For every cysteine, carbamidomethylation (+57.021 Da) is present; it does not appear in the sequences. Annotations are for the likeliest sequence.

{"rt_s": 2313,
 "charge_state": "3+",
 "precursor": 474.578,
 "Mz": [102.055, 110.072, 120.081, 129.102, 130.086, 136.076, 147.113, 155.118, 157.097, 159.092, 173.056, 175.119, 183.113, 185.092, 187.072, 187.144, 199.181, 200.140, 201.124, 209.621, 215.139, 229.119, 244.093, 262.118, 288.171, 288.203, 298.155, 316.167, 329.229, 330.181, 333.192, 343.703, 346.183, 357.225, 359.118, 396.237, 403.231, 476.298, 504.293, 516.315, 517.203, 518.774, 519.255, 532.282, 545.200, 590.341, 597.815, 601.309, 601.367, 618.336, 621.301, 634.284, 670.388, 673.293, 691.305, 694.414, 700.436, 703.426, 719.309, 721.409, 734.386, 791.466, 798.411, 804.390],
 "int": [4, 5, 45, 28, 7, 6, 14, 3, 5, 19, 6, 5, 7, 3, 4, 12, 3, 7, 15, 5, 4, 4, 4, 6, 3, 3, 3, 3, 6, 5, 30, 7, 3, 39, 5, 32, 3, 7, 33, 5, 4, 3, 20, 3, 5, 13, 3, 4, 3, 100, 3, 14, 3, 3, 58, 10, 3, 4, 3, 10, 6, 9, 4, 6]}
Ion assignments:
m/z 102.055: immonium E
m/z 120.081: immonium F
m/z 129.102: y1-H2O
m/z 130.086: y1-NH3
m/z 147.113: y1
m/z 159.092: immonium W
m/z 173.056: internal GD
m/z 183.113: internal TV-H2O
m/z 187.072: internal GE
m/z 201.124: internal TV
m/z 262.118: internal FN
m/z 316.167: y2-NH3
m/z 329.229: a3
m/z 333.192: y2
m/z 357.225: b3
m/z 359.118: internal GDGE
m/z 476.298: a4
m/z 504.293: b4
m/z 519.255: y4
m/z 590.341: a5
m/z 601.309: b5-NH3
m/z 618.336: b5
m/z 634.284: y5
m/z 673.293: y6-H2O
m/z 691.305: y6
m/z 804.390: y7
Putative IDs:
  RTVFNIGDGEWK	0.99
PTMs: none
Chemical formula: C64H96N18O19
Explained intensity: 71%
Backbone bonds with an ion: 8 of 11
From protein: Polyisoprenoid-binding protein (H16_A3122, Q0K724)
Residues: 158-169
Observed mass: 1420.712 Da
Order not fixed by the main ion series: R1-V3, G9-E10

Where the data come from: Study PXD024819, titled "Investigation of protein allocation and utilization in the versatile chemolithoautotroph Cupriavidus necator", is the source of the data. The sample analysed here came from Cupriavidus necator H16. Recorded for this sample: strain: H16 (DSM 428); genome: GCA_000009285.2; material: whole cells; setting: chemostat steady state; medium: minimal medium, ammonium limitation (fructose carbon source); dilution rate: 0.20 per hour. Protease: trypsin. Precursors were fragmented using HCD; instrument: Q Exactive HF.